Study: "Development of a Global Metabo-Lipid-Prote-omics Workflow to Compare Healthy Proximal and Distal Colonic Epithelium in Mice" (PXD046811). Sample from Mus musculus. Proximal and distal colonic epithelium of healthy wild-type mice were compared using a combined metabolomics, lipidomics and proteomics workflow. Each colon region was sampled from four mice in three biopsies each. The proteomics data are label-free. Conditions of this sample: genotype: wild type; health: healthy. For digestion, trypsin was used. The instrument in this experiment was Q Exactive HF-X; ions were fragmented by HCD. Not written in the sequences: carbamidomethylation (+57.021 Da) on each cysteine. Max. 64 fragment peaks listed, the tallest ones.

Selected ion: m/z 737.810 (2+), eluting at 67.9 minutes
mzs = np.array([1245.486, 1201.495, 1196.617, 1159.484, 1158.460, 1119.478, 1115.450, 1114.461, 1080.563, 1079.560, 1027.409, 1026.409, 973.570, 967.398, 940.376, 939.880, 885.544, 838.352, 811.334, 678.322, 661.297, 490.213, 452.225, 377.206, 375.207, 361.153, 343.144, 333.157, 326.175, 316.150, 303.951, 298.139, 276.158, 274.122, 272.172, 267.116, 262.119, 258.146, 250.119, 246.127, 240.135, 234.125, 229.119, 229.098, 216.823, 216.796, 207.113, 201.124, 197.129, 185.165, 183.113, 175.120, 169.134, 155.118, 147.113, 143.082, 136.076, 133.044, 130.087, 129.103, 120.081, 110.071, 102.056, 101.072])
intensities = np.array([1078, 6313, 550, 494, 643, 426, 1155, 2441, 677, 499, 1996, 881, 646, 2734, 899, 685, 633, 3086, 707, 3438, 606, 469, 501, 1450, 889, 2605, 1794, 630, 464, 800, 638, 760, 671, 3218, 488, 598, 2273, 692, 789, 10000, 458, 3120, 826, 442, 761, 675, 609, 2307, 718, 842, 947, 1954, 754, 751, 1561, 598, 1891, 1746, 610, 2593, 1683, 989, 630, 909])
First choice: CLSFECPENYR
Confidence in the match: 99%
Modifications: only the fixed ones
Monoisotopic mass: 1473.6017 Da
Matched intensity: 55%
Cleavages seen: 7 of 10
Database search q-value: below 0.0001
Precursor neutral mass: 1473.605 Da
Fragment assignments:
immonium E: 102.056
immonium F: 120.081
a(1): 133.044
immonium Y: 136.076
y(1): 175.120
internal LS-H2O: 183.113
internal LS: 201.124
a(2): 246.127
b(2): 274.122
a(3): 333.157
b(3)-H2O: 343.144
b(3): 361.153
y(3): 452.225
b(4)-H2O: 490.213
y(5)-NH3: 661.297
y(5): 678.322
y(6): 838.352
y(7): 967.398
y(8): 1114.461
y(9): 1201.495